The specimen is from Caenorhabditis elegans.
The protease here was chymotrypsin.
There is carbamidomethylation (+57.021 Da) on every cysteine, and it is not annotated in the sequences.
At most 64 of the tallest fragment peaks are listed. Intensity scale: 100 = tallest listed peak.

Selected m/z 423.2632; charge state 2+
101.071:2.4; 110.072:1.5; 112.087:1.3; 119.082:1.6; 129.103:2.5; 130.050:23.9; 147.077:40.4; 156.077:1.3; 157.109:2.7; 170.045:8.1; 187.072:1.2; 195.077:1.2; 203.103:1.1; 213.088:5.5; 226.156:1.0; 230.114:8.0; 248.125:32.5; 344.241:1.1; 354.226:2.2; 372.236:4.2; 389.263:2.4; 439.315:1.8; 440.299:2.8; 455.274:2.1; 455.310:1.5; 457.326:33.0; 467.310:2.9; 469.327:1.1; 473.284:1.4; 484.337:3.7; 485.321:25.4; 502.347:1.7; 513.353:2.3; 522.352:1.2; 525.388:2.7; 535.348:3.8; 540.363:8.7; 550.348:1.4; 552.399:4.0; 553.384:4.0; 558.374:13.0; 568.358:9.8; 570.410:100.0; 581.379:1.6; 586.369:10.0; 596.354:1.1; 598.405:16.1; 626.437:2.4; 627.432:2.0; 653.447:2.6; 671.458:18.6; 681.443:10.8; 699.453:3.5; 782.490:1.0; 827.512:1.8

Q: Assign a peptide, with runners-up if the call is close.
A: RKSLITQ
Match confidence: 0.99

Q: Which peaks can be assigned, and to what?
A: 101.07 is immonium Q | 112.09 is immonium R-NH3 | 130.05 is y1-NH3 | 147.08 is y1 | 230.11 is y2-H2O | 248.13 is y2 | 344.24 is a3 | 354.23 is b3-H2O | 372.24 is b3 | 457.33 is a4 | 467.31 is b4-H2O | 485.32 is b4 | 570.41 is a5 | 581.38 is b5-NH3 | 598.41 is b5 | 671.46 is a6 | 681.44 is b6-H2O | 699.45 is b6

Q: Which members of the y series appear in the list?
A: y1 and y2.

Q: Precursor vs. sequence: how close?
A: Compared with the calculated m/z (423.2638), the error amounts to -1.4 ppm.